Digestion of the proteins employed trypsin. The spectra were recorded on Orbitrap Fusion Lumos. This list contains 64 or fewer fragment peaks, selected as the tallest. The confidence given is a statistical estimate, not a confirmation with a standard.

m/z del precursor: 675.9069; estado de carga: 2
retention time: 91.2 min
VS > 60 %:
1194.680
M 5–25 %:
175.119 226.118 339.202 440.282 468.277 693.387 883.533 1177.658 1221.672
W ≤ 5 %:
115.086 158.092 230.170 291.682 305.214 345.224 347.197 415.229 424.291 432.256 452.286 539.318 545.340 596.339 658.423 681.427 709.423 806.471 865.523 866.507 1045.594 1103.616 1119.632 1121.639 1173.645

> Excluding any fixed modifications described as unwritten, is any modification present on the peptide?
Yes, the peptide carries a TMTpro tag on the N-terminus.

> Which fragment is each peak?
158.092 (y1-NH3); 175.119 (y1); 305.214 (whole tag); 339.202 (int(PQL)); 345.224 (y3); 415.229 (y4-NH3); 432.256 (y4); 440.282 (a1); 452.286 (int(PQLL)); 468.277 (b1); 539.318 (int(PQLLS)); 545.340 (y5); 596.339 (int(PQLLSG)); 658.423 (y6); 693.387 (b3); 806.471 (b4); 865.523 (y8-H2O); 866.507 (y8-NH3); 883.533 (y8); 1045.594 (b7-H2O)

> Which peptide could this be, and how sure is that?
  [TMTpro]-YPQLLSGIR 99%

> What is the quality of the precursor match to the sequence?
Computed m/z 675.9069, giving +0.1 ppm error.